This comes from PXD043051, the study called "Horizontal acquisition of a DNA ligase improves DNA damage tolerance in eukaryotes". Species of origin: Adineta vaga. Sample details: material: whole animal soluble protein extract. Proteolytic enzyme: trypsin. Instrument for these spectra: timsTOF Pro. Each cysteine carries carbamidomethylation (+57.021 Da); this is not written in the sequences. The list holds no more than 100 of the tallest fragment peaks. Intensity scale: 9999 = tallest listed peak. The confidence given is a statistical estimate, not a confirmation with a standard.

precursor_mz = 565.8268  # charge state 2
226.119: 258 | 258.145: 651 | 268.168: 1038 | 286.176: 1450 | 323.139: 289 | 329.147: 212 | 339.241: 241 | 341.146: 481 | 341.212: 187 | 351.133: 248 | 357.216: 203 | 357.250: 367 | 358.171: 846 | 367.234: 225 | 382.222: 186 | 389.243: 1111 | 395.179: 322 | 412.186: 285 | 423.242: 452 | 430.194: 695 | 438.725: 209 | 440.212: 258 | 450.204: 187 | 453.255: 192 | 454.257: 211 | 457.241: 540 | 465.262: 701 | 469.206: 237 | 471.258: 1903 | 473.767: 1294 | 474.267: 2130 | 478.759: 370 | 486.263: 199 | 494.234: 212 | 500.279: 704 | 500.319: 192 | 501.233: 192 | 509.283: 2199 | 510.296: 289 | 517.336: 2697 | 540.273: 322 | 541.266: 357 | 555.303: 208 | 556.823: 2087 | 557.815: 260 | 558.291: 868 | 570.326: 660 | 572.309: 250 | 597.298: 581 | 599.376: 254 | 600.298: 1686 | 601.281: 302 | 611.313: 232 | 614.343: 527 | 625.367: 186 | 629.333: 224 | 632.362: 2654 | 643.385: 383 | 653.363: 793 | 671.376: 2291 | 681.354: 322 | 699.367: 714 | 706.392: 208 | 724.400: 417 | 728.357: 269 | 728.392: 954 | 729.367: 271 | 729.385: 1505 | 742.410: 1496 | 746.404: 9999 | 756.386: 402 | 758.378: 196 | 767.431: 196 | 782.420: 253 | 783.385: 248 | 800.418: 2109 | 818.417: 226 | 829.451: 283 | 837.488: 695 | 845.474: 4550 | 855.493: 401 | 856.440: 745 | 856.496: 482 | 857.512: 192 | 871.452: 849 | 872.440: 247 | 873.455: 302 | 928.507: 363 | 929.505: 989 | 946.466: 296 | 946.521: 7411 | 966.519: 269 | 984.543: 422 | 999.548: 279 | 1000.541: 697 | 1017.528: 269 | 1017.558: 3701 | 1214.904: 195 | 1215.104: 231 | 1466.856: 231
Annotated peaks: 746.404 (y6); 946.521 (y8); 845.474 (y7); 1017.558 (y9); 517.336 (y4); 632.362 (y5); 509.283 (y9++); 556.823 (parent-H2O++); 471.258 (int(NDKI)); 729.385 (y6-NH3); 742.410 (b7); 286.176 (b3); 473.767 (y8++); 389.243 (y3); 268.168 (b3-H2O); 728.392 (y6-H2O); 358.171 (int(NDK)); 500.279 (y9-H2O++); 1000.541 (y9-NH3); 430.194 (int(TVND)); 837.488 (b8-H2O); 258.145 (y2-H2O); 457.241 (int(VNDK)); 423.242 (y7++); 984.543 (b9); 724.400 (b7-H2O); 855.493 (b8); 928.507 (y8-H2O); 999.548 (y9-H2O); 966.519 (b9-H2O); 367.234 (b4-H2O); 329.147 (int(VND)); 357.216 (int(DKI))
Sequence: LATVNDKIEK (99%)
Molecular formula: C49H87N13O17
Monoisotopic mass: 1129.6343 Da
Explained intensity: 65%
Backbone bonds with an ion: 9 of 9
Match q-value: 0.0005
Order not shown by the fragments: none